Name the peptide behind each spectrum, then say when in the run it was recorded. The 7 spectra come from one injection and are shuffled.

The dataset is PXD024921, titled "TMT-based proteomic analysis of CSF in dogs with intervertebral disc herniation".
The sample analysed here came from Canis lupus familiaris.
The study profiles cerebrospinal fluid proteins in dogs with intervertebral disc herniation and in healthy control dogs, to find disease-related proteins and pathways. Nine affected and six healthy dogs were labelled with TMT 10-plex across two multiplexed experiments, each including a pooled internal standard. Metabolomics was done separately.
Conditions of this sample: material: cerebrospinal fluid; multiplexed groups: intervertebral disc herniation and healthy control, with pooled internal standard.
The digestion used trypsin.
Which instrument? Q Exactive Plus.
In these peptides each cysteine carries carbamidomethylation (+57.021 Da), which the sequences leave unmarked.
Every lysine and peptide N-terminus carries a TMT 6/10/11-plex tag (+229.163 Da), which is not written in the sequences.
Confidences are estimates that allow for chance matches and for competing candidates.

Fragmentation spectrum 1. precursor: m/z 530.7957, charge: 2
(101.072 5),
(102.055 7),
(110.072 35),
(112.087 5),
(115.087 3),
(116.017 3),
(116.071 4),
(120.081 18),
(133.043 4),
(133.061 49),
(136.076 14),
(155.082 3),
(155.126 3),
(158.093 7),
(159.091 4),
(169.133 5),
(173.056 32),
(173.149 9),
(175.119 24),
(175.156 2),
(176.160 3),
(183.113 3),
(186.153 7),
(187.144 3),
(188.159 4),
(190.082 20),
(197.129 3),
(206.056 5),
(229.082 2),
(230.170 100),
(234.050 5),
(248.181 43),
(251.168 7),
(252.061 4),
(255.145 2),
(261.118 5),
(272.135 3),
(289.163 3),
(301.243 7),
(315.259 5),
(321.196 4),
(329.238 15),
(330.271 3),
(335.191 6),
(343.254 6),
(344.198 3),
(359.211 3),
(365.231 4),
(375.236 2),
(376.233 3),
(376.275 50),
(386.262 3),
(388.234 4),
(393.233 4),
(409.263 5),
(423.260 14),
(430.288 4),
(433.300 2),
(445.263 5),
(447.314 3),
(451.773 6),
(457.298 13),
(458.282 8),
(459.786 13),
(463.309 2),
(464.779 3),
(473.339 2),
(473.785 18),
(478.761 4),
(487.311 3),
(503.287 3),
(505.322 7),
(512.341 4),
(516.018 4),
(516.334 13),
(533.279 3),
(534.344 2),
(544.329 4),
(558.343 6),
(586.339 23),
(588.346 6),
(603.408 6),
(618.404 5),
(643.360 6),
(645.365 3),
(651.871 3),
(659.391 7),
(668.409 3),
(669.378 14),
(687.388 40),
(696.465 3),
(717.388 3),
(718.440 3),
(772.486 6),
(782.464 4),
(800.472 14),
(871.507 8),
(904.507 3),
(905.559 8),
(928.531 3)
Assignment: VQETIAGN (secure)
Peak labels: 101.072 = immonium Q; 102.055 = immonium E; 133.061 = y1; 173.056 = y2-NH3; 190.082 = y2; 230.170 = cleaved tag; 261.118 = y3; 301.243 = a1; 329.238 = b1; 457.298 = b2; 558.343 = a3; 586.339 = b3; 659.391 = a4; 669.378 = b4-H2O; 687.388 = b4; 782.464 = b5-H2O; 800.472 = b5; 871.507 = b6; 928.531 = b7
tR = 61.5 min

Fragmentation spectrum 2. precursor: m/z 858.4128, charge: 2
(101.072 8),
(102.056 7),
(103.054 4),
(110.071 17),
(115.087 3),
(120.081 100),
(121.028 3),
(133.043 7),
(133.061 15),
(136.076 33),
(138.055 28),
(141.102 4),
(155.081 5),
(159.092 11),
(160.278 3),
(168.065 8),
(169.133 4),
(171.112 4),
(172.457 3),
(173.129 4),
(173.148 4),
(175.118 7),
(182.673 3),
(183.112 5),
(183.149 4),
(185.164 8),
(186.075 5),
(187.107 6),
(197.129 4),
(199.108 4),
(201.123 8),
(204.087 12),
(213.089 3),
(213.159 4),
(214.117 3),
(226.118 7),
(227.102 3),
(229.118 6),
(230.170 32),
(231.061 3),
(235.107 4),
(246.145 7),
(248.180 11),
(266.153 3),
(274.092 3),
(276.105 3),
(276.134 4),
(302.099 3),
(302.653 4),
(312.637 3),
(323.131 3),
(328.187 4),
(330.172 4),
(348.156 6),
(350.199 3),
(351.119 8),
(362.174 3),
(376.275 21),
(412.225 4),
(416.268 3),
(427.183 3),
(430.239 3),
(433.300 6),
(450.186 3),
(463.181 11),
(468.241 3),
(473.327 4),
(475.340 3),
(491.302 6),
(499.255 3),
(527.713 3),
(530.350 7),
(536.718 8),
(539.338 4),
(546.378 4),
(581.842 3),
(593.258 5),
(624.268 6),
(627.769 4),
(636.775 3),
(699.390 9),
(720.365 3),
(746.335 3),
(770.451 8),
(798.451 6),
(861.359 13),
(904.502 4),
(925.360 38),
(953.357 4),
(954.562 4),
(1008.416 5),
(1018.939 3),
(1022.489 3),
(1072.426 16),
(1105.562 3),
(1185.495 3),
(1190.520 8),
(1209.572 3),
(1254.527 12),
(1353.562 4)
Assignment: M(ox)SCADDFLSVVLN (secure)
Peak labels: 120.081 = immonium F; 133.043 = immonium C(cam); 133.061 = y1; 229.118 = y2-NH3; 230.170 = cleaved tag; 246.145 = y2; 302.099 = int. ADD; 328.187 = y3-NH3; 624.268 = b3; 746.335 = b5-CH4SO; 861.359 = b6-CH4SO; 925.360 = b6; 1072.426 = b7; 1254.527 = b9-H2O
tR = 111.3 min

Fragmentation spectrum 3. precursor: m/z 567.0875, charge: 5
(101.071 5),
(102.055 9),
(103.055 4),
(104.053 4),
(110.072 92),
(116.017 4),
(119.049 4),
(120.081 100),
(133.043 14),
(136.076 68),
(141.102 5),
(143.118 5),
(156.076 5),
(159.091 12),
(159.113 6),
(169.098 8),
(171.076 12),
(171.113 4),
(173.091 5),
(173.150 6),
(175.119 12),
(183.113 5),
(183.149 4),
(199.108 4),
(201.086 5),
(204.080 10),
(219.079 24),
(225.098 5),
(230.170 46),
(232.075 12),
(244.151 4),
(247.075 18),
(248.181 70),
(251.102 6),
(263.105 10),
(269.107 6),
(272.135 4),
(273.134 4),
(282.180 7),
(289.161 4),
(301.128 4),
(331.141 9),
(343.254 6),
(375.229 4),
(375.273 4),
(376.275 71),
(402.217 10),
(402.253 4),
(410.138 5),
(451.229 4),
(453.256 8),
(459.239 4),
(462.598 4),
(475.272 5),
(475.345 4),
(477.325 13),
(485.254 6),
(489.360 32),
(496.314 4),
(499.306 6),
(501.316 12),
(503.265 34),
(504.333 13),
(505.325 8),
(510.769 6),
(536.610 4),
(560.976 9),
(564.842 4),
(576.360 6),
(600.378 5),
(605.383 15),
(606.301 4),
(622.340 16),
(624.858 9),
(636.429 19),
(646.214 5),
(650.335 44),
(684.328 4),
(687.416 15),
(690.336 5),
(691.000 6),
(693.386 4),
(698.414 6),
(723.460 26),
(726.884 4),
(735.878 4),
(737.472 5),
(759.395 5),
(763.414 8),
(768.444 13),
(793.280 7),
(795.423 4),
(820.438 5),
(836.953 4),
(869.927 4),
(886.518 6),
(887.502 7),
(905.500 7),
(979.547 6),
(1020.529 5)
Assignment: GDTFICAVMHEALHN(deam)HYTQK (secure)
Peak labels: 101.071 = immonium Q; 102.055 = immonium E; 104.053 = immonium M; 110.072 = immonium H; 120.081 = immonium F; 133.043 = immonium C(cam); 136.076 = immonium Y; 143.118 = int. AV-CO; 171.113 = int. AV; 173.091 = int. EA-CO; 201.086 = int. EA; 204.080 = int. CA-CO; 230.170 = cleaved tag; 232.075 = int. CA; 269.107 = int. MH; 273.134 = int. HY-CO; 301.128 = int. HY; 331.141 = int. CAV; 376.275 = y1; 402.217 = b2; 451.229 = int. HEAL; 453.256 = y5 2+; 475.272 = a3; 485.254 = b3-H2O; 503.265 = b3; 504.333 = y2; 510.769 = y6 2+; 536.610 = y11 3+; 605.383 = y3; 622.340 = a4; 650.335 = b4; 690.336 = y15 3+; 735.878 = y10 2+; 763.414 = b5; 768.444 = y4; 869.927 = y12 2+; 887.502 = y5-H2O; 905.500 = y5; 1020.529 = y6
tR = 85.3 min

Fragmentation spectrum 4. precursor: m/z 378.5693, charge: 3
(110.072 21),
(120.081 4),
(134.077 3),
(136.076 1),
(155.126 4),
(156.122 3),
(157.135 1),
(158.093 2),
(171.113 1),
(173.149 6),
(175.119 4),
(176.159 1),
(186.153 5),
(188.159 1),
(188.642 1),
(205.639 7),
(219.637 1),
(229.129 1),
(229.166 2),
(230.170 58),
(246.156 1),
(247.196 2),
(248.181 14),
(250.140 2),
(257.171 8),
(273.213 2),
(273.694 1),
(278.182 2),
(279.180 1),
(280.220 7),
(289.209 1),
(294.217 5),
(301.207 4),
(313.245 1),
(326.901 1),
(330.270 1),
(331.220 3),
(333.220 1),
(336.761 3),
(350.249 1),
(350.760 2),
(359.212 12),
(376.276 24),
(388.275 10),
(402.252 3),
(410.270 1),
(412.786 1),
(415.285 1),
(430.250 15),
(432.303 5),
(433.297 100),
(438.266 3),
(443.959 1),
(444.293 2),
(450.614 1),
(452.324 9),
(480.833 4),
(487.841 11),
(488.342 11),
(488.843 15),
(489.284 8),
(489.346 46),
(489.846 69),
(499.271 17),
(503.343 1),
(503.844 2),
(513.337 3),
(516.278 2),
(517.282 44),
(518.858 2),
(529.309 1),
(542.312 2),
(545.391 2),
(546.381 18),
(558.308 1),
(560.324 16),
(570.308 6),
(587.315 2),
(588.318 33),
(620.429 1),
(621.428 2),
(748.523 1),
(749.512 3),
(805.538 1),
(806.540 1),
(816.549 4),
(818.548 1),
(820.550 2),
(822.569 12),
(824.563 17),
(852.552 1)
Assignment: EASALGK (secure)
Peak labels: 188.642 = y1 2+; 230.170 = cleaved tag; 273.694 = y3 2+; 331.220 = a1; 359.212 = b1; 376.276 = y1; 402.252 = a2; 415.285 = y2-H2O; 430.250 = b2; 433.297 = y2; 489.284 = a3; 499.271 = b3-H2O; 517.282 = b3; 546.381 = y3; 560.324 = a4; 570.308 = b4-H2O; 588.318 = b4
tR = 53.3 min

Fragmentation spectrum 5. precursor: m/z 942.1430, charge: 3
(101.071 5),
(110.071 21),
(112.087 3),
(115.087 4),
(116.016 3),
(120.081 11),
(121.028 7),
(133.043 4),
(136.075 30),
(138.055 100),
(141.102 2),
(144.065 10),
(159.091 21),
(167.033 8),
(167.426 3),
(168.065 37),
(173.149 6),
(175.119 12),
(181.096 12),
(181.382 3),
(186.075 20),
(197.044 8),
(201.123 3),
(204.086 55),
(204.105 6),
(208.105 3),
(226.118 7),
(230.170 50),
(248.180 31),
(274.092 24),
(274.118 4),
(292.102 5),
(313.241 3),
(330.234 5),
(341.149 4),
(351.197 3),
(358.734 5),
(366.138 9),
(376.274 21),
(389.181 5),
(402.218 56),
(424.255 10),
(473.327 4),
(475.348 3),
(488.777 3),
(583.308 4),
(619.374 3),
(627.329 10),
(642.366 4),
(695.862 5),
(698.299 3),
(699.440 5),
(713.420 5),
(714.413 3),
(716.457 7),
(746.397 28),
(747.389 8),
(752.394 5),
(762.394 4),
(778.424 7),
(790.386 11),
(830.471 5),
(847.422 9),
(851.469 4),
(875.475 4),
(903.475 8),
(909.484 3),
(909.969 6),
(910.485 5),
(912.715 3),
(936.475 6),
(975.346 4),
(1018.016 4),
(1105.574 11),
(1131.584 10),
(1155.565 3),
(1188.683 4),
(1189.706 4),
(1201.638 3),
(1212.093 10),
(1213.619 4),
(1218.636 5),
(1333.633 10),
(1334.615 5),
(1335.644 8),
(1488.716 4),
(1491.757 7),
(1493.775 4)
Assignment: GDPQYLLDSN(deam)SWIEEMPSKR (secure)
Peak labels: 101.071 = immonium Q; 112.087 = immonium R-NH3; 136.075 = immonium Y; 159.091 = immonium W; 175.119 = y1; 230.170 = cleaved tag; 358.734 = y4 2+; 389.181 = int. PQY; 402.218 = b2; 424.255 = y5 2+; 488.777 = y6 2+; 627.329 = b4; 699.440 = y4-NH3; 716.457 = y4; 746.397 = y10 2+; 762.394 = a5; 790.386 = b5; 830.471 = y5-NH3; 847.422 = y12 2+; 875.475 = a6; 903.475 = b6; 936.475 = p-NH3 3+; 1018.016 = y15 2+; 1105.574 = y7; 1131.584 = b8; 1201.638 = y8-NH3; 1212.093 = y18 2+; 1218.636 = b9; 1333.633 = b10; 1491.757 = y10
tR = 88.1 min

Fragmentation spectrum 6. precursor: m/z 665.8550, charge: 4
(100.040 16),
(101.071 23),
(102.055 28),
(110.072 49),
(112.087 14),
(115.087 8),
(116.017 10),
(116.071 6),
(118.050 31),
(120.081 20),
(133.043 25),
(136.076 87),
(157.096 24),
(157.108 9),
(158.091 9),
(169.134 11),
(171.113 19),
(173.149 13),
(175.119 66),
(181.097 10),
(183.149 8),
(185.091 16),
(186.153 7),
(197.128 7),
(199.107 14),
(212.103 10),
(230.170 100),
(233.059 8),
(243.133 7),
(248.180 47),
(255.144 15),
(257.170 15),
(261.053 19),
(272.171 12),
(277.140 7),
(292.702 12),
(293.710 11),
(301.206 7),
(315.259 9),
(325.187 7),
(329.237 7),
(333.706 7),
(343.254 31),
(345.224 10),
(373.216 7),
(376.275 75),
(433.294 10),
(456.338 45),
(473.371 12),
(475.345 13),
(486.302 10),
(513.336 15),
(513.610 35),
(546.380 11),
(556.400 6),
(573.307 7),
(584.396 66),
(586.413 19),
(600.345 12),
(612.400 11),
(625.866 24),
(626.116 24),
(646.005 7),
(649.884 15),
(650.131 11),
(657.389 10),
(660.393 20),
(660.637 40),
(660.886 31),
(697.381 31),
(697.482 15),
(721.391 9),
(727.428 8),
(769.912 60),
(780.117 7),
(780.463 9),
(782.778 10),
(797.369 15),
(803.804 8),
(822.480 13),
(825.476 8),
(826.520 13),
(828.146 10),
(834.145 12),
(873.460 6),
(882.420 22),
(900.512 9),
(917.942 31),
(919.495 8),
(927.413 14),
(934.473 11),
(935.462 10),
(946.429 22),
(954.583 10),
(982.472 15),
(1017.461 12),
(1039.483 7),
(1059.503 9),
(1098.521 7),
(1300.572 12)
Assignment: LIQLEAGIHRPADCCPNLTPR (secure)
Peak labels: 101.071 = immonium Q; 102.055 = immonium E; 110.072 = immonium H; 112.087 = immonium R-NH3; 133.043 = immonium C(cam); 157.108 = y1-H2O; 158.091 = y1-NH3; 175.119 = y1; 230.170 = cleaved tag; 255.144 = y2-NH3; 272.171 = y2; 315.259 = a1; 325.187 = int. PNL; 343.254 = b1; 373.216 = y3; 456.338 = b2; 486.302 = y4; 556.400 = a3; 584.396 = b3; 600.345 = y5; 697.482 = b4; 797.369 = y13 2+; 822.480 = b13 2+; 826.520 = b5; 882.420 = y15 2+; 917.942 = y16 2+; 954.583 = b7; 982.472 = y17 2+; 1017.461 = y8; 1300.572 = y11
tR = 71.2 min

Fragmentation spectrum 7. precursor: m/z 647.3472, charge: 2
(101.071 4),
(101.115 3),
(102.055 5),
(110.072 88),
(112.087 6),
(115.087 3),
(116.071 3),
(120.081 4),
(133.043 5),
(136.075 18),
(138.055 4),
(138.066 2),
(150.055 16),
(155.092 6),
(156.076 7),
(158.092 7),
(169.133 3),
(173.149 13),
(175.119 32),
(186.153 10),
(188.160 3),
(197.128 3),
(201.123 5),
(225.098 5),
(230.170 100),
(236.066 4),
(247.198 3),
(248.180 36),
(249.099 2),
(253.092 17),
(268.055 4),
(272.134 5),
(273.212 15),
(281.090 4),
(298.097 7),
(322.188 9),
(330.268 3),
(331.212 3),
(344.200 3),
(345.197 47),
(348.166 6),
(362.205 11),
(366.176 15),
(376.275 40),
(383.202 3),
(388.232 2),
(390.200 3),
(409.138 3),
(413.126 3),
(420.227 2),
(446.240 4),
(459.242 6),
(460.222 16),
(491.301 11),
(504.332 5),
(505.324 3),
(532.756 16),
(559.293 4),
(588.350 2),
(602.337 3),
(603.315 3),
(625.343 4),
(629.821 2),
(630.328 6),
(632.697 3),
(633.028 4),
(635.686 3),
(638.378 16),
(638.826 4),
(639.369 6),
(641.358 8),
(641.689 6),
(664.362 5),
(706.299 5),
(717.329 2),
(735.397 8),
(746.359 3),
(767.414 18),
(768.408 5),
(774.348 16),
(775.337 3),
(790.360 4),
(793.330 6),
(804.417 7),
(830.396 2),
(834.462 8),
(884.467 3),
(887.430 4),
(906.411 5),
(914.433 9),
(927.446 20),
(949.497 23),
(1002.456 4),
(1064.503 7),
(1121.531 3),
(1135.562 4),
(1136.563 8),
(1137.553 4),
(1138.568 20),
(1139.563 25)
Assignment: N(deam)DVACQK (secure)
Peak labels: 101.071 = immonium Q; 133.043 = immonium C(cam); 230.170 = cleaved tag; 345.197 = b1; 376.275 = y1; 460.222 = b2; 504.332 = y2; 559.293 = b3; 602.337 = a4; 630.328 = b4; 638.826 = p-NH3 2+; 664.362 = y3; 735.397 = y4; 790.360 = b5; 834.462 = y5; 949.497 = y6
tR = 47.5 min